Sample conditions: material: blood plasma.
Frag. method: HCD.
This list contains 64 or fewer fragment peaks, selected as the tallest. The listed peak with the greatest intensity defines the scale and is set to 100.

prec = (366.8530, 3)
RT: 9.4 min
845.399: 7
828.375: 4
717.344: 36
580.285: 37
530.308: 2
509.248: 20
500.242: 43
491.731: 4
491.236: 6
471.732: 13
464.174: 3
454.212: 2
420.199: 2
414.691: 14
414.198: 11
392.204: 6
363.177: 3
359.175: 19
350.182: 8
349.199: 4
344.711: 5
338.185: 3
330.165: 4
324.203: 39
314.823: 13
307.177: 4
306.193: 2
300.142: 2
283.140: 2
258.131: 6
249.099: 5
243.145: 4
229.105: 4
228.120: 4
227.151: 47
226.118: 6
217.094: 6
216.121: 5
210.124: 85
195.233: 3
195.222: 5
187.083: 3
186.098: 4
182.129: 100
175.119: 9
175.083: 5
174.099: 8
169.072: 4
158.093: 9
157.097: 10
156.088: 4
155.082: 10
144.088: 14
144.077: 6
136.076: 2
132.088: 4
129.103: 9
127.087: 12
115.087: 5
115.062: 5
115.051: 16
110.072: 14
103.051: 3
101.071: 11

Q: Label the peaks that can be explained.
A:
| m/z | ion |
|---|---|
| 101.07 | Q immonium |
| 110.07 | H immonium |
| 129.10 | a(2) |
| 136.08 | Y immonium |
| 157.10 | b(2) |
| 158.09 | y(1)-NH3 |
| 175.12 | y(1) |
| 283.14 | int. GPQ |
| 314.82 | y(8)+++ |
| 338.19 | y(2) |
| 359.18 | y(6)++ |
| 363.18 | int. PQH |
| 414.69 | y(7)-NH3++ |
| 420.20 | int. GPQH |
| 454.21 | b(9)-NH3++ |
| 471.73 | y(8)++ |
| 491.24 | y(4)-H2O |
| 491.73 | y(9)-NH3++ |
| 500.24 | y(9)++ |
| 509.25 | y(4) |
| 580.29 | y(5) |
| 717.34 | y(6) |
| 828.38 | y(7)-NH3 |
| 845.40 | y(7) |

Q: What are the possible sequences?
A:
1. VGPQHAGNYR - 99%